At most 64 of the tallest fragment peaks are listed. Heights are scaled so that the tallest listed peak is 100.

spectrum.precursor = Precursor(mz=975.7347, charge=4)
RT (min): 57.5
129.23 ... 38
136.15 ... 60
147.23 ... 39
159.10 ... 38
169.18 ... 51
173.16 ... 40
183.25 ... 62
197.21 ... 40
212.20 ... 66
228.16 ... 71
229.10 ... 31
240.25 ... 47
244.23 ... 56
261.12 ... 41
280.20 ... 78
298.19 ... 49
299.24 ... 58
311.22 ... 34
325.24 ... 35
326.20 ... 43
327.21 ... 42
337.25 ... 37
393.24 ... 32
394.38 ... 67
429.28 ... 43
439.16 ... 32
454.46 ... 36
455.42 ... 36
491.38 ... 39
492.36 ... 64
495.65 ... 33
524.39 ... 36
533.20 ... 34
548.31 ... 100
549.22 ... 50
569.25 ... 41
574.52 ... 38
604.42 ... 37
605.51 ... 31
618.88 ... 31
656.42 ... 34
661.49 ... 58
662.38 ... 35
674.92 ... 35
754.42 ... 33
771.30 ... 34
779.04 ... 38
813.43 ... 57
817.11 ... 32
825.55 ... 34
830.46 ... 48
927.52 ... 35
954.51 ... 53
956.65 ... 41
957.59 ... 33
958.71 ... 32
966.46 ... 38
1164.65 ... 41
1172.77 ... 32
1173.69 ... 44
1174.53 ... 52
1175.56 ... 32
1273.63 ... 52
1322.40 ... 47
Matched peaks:
m/z 147.23: y1+
m/z 492.36: y4+
m/z 825.55: y7+
m/z 954.51: y8+
m/z 966.46: y17++
m/z 228.16: b2+
m/z 299.24: b3+
m/z 830.46: b8+
m/z 927.52: b9+
m/z 136.15: Y immonium
m/z 159.10: W immonium
Top candidate: LNAASEMLPLSMPNWNSIHPFAPVEQAEGYITMLK
Conf.: probable
Mods: none
Precursor error: +0.0 ppm
Backbone bonds with an ion: 9 of 34
Neutral mass: 3898.910 Da
Stretches of unproven order: L1-N2, A4-L8, L10-I18, H19-A27, G29-I31, T32-L34

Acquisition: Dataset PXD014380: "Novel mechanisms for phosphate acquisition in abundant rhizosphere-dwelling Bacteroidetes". In terms of species, the sample is from Flavobacterium sp. 316. Conditions of this sample: strain: DSM2064 (UW101); treatment: phosphate replete; dose: 1.4 mM KH2PO4; medium: Minimal A medium with glucose. For digestion, trypsin was used. The spectra were recorded on Orbitrap Fusion ETD. The fragment scans are low resolution (about ±0.5 m/z).